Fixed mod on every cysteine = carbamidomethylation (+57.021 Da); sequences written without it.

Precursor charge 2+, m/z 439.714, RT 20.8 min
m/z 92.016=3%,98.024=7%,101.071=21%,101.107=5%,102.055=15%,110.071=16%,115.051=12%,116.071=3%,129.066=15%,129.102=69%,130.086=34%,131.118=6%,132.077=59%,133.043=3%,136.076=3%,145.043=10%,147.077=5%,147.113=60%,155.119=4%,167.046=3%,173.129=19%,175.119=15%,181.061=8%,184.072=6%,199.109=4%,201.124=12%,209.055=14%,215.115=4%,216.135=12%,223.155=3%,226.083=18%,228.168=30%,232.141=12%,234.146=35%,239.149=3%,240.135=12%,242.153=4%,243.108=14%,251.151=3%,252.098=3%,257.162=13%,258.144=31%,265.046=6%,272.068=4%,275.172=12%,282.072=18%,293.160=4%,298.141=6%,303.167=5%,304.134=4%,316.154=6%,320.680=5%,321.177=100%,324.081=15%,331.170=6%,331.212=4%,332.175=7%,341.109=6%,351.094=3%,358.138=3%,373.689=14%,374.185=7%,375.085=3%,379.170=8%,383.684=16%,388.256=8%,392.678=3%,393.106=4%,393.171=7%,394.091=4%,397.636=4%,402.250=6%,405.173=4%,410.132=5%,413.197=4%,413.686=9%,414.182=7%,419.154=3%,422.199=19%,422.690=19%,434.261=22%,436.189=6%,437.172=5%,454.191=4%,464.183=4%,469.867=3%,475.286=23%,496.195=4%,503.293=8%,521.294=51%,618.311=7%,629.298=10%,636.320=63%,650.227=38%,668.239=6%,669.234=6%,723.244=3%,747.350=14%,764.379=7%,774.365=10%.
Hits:
#1 NQDSISSK (99%)
Modified residues: none | Calculated mass: 877.4141 Da | Bond coverage: 7 of 7 | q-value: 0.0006 | Protein match: Albumin (ALB, P02768) | Species: Homo sapiens | Observed mass: 877.413 Da | Peptide ends: one end was not made by the enzyme
Annotated peaks: 147.113 y1, 234.146 y2, 321.177 y3, 434.261 y4, 521.294 y5, 636.320 y6, 764.379 y7, 243.108 b2, 358.138 b3, 129.102 y1-H2O, 130.086 y1-NH3, 216.135 y2-H2O, 303.167 y3-H2O, 618.311 y6-H2O, 747.350 y7-NH3, 373.689 y7-H2O++, 226.083 b2-NH3, 341.109 b3-NH3, 215.115 a2, 101.071 immonium Q, 101.107 immonium K

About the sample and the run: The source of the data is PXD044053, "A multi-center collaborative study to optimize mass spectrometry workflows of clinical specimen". Species sampled: Homo sapiens. The proteins had been digested by trypsin. Precursor fragmentation: HCD.